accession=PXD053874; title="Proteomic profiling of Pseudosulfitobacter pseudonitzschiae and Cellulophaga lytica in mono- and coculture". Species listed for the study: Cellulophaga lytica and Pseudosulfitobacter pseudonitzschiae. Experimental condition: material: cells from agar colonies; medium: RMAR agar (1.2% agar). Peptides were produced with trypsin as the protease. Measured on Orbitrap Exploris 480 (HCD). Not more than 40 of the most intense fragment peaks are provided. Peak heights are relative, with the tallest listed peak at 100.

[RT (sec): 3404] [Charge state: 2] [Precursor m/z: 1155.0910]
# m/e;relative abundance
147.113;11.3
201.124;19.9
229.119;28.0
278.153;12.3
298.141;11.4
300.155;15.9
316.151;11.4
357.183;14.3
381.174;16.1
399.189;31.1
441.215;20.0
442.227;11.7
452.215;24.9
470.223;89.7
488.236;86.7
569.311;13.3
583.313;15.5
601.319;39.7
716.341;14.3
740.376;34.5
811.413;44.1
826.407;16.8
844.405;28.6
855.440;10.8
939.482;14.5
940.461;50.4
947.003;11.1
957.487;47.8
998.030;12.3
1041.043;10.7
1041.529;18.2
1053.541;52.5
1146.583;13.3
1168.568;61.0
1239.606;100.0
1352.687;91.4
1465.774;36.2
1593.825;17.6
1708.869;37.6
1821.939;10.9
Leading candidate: DLSTAIDQLLADIEAGNKYMK
Reliability: confident, 99%
Mods: none | Chemical formula: C100H165N25O35S | Mass error: +2.3 ppm | Bond coverage: 17 of 20 | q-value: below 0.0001 | Protein match: DUF4254 domain-containing protein (Celly_1367, F0RHF2)
Explained peaks:
147.113 → y1+
201.124 → a2+
229.119 → b2+
278.153 → y2+
298.141 → b3-H2O+
300.155 → int(AID)
316.151 → b3+
399.189 → b4-H2O+
441.215 → y3+
470.223 → b5-H2O+
488.236 → b5+
569.311 → y4+
583.313 → b6-H2O+
601.319 → b6+
716.341 → b7+
740.376 → y6+
811.413 → y7+
844.405 → b8+
939.482 → b9-H2O+
940.461 → y8+
957.487 → b9+
1041.043 → y19++
1053.541 → y9+
1146.583 → precursor-NH3++
1168.568 → y10+
1239.606 → y11+
1352.687 → y12+
1465.774 → y13+
1593.825 → y14+
1708.869 → y15+
1821.939 → y16+